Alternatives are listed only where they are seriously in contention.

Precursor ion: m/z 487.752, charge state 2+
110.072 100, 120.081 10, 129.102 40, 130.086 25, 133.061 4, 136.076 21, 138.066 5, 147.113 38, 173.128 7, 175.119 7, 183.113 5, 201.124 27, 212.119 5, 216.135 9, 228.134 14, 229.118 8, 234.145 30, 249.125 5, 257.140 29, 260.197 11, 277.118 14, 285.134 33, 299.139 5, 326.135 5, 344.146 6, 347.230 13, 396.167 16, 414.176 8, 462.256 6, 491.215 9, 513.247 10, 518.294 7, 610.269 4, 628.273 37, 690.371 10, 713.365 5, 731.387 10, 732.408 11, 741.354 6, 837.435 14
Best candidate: HFEVDLSK
Chance of being right: 0.99
Could also be: none
PTMs: none
Formula: C44H67N11O14
Calculated monoisotopic mass: 973.4869 Da
Explained intensity: 83%
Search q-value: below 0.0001
Protein: Delta(24)-sterol reductase (SSR2, A0A0C6G3Q8)
Position in protein: 109-116
Species: Solanum lycopersicum
Order not shown by the fragments: none
Labelled peaks:
147.11: y1
234.15: y2
347.23: y3
462.26: y4
690.37: y6
837.44: y7
285.13: b2
414.18: b3
513.25: b4
628.27: b5
741.35: b6
129.10: y1-H2O
130.09: y1-NH3
216.14: y2-H2O
396.17: b3-H2O
257.14: a2
713.37: a6
173.13: internal LS-CO
183.11: internal LS-H2O
201.12: internal LS
229.12: internal EV
249.13: internal FE-CO
277.12: internal FE
326.14: internal EVD-H2O
344.15: internal EVD
491.22: internal FEVD
110.07: Imm-H
120.08: Imm-F

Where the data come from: This one is from Solanum lycopersicum. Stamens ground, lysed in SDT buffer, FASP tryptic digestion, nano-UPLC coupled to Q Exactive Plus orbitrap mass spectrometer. Sample conditions: strain: Micro-Tom; material: stamens from 10 mm floral buds. The peptides come from proteins digested with trypsin.